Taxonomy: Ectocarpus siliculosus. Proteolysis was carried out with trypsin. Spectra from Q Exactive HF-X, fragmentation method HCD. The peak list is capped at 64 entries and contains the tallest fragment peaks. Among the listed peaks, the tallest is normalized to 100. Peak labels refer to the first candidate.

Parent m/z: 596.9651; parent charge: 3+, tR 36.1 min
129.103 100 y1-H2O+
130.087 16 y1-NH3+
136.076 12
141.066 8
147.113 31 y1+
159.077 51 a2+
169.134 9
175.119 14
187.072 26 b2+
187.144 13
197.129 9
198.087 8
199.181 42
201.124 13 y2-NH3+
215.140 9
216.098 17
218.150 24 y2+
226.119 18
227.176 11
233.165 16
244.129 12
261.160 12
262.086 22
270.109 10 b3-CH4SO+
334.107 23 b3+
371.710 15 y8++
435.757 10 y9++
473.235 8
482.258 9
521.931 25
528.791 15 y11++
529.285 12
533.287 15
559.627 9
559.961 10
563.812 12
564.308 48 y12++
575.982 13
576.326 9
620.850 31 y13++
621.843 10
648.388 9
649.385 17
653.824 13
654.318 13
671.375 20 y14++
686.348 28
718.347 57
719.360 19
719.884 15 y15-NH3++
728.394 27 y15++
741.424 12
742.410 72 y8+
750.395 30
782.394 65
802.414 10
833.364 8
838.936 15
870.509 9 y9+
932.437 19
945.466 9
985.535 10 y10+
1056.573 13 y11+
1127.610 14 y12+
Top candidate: DAM(ox)NTLAADKPQ(deam)AAGVAK - probable
Modified residues: oxidation on M3 and deamidation on Q12 | Molecular formula: C74H125N21O28S | Calculated mass: 1787.8724 Da | Backbone bonds with an ion: 11 of 17 | Protein match: Extrinsic protein in photosystem II (Esi_0099_0089, D8LUC2) | Location: 157-174 | Taxon: Ectocarpus siliculosus | Measured neutral mass: 1787.873 Da | Order not fixed by the main ion series: D1-A2, P11-V16